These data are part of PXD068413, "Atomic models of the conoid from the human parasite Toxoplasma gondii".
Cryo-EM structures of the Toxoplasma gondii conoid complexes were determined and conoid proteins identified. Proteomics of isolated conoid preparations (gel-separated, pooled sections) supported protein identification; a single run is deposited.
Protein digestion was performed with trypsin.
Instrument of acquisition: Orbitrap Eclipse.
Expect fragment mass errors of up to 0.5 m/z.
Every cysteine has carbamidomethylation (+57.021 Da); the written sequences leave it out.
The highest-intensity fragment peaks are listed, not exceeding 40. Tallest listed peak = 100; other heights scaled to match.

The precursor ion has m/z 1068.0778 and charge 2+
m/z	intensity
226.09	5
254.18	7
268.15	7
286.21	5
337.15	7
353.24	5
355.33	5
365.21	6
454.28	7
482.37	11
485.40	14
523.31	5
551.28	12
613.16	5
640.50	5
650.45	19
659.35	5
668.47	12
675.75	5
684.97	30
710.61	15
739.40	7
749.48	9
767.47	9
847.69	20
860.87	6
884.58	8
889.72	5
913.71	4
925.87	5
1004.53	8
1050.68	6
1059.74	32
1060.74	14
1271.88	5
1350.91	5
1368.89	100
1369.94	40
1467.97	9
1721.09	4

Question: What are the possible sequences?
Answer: {"VSVEGPVVPPDPDHPKPQIK": "99%"}

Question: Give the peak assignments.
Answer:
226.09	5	unassigned
254.18	7	unassigned
268.15	7	b_3-H2O
286.21	5	b_3
337.15	7	unassigned
353.24	5	unassigned
355.33	5	unassigned
365.21	6	unassigned
454.28	7	b_5-H2O
482.37	11	unassigned
485.40	14	y_4
523.31	5	unassigned
551.28	12	b_6-H2O
613.16	5	unassigned
640.50	5	a_7
650.45	19	b_7-H2O
659.35	5	unassigned
668.47	12	b_7
675.75	5	unassigned
684.97	30	y_12²⁺
710.61	15	y_6
739.40	7	unassigned
749.48	9	b_8-H2O
767.47	9	b_8
847.69	20	y_7
860.87	6	unassigned
884.58	8	unassigned
889.72	5	unassigned
913.71	4	unassigned
925.87	5	y_17²⁺
1004.53	8	unassigned
1050.68	6	unassigned
1059.74	32	unassigned
1060.74	14	unassigned
1271.88	5	y_11
1350.91	5	y_12-H2O
1368.89	100	y_12
1369.94	40	y_12 iso1
1467.97	9	y_13
1721.09	4	y_16

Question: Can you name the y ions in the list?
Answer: y4, y6, y7, y11, y12, y13, y16 and y17.